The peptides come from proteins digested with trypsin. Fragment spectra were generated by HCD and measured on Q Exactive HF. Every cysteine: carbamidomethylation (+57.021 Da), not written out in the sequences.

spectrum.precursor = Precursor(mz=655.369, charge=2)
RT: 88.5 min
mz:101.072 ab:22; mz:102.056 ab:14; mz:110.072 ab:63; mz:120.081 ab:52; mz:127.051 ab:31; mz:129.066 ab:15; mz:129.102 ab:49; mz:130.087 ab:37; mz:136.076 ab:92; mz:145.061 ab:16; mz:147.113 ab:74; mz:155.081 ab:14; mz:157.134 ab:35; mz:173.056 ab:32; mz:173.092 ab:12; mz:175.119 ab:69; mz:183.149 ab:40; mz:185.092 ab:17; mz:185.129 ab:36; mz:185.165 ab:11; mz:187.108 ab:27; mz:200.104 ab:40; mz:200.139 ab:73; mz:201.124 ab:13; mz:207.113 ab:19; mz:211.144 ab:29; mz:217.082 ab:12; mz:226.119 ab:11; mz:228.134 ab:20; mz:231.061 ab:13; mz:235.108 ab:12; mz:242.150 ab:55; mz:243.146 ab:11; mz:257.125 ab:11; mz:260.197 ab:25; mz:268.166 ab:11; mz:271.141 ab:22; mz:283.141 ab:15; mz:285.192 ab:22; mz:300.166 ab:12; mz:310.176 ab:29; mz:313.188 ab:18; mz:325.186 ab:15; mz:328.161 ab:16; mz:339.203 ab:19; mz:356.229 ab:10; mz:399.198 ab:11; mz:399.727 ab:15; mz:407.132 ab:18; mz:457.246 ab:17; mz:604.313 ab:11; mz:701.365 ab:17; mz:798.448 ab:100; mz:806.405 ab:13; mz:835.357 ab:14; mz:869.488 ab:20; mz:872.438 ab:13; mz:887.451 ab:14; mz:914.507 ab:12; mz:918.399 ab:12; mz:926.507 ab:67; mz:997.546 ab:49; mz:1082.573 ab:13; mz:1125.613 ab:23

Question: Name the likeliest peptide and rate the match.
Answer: LAGAAGAPLNIADR
P(correct): 99%

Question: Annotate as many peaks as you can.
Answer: 798.448 -> y7; 175.119 -> y1; 926.507 -> y9; 242.150 -> b3; 997.546 -> y10; 200.104 -> internal-AGA; 185.129 -> b2; 157.134 -> a2; 1125.613 -> y12; 271.141 -> internal-AGAA; 285.192 -> a4; 869.488 -> y8; 339.203 -> internal-GAPL; 313.188 -> b4; 457.246 -> y4-NH3; 399.727 -> y7++; 325.186 -> internal-PLN; 226.119 -> internal-GAP; 257.125 -> internal-GAAG